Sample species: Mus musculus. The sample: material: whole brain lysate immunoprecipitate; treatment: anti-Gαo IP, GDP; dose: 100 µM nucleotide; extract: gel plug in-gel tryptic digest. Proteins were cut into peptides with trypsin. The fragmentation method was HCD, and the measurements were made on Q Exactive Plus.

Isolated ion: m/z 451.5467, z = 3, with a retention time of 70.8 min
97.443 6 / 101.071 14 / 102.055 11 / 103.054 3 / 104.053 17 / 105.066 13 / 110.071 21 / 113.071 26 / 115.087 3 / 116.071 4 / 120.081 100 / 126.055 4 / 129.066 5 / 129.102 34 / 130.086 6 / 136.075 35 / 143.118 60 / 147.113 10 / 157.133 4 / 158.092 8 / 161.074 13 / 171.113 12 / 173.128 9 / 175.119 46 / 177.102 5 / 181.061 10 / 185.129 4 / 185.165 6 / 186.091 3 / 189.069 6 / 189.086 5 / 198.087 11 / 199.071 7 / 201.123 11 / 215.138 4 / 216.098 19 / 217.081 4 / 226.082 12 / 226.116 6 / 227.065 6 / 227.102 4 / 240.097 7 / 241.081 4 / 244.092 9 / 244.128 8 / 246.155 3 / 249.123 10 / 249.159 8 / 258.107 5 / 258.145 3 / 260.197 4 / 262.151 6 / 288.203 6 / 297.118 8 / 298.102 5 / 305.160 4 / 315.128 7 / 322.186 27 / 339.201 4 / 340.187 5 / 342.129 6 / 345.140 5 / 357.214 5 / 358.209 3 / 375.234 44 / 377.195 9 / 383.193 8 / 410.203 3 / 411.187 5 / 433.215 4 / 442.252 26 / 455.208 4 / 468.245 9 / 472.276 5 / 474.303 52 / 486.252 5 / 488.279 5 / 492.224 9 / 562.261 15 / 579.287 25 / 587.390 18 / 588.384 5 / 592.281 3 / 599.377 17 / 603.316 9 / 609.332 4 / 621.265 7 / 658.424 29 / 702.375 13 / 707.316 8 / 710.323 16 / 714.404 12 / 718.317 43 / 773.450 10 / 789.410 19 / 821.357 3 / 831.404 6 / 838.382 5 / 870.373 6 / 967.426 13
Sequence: GISQEQMQEFR (0.99)
Modified residues: none
Error: -0.6 ppm
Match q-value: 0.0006
From protein: Alpha-actinin-4 (Actn4, P57780)
Location: 762-772
Precursor neutral mass: 1351.618 Da
Fragment ions:
mz,ion
101.07,imm. Q
102.06,imm. E
104.05,imm. M
120.08,imm. F
143.12,a2
158.09,y1-NH3
171.11,b2
175.12,y1
226.12,y3^2
258.15,b3
305.16,y2-NH3
322.19,y2
345.14,int. SQE
411.19,y6-NH3^2
433.22,y3-H2O
562.26,y4-NH3
579.29,y4
710.32,y5
821.36,y6-NH3
838.38,y6
967.43,y7